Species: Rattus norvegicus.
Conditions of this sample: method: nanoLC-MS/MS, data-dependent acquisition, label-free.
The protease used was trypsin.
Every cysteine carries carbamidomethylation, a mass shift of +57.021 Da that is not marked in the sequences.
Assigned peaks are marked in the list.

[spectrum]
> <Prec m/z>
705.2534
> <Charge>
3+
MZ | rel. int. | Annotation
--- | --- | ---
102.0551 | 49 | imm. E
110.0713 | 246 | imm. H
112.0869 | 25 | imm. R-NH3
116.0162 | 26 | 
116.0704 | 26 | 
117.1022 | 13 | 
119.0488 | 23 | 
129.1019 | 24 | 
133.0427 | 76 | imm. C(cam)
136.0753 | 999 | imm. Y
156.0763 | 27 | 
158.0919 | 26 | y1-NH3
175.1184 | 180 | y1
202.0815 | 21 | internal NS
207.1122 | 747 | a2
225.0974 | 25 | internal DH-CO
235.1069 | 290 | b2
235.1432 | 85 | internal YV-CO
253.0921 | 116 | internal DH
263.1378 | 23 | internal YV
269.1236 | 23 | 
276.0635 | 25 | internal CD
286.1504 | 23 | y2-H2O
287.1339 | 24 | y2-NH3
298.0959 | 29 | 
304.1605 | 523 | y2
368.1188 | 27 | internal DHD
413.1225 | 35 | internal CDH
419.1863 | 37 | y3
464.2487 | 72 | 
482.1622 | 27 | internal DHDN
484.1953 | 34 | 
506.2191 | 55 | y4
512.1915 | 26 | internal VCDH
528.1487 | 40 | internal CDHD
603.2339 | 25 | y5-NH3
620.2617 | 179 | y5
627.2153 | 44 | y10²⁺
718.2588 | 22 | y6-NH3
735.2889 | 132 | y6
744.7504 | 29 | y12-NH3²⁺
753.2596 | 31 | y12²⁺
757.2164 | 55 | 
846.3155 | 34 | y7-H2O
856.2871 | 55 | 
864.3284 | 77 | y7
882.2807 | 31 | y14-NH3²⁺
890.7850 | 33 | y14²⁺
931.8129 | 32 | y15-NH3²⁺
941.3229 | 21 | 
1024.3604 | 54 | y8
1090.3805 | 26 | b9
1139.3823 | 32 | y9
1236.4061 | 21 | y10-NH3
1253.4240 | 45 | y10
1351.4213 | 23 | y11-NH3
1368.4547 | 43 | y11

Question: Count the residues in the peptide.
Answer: Number of residues: 17.

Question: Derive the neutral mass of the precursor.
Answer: Taking the proton mass 1.00728 off the m/z and then multiplying by 3 gives 2112.738 Da.

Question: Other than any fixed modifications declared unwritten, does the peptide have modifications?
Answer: None.

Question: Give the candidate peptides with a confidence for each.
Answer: AYVCDHDNDCEDNSDER, firm, 99%

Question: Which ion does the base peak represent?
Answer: m/z 136.0753 is assigned as imm. Y, that is, the immonium ion of tyrosine.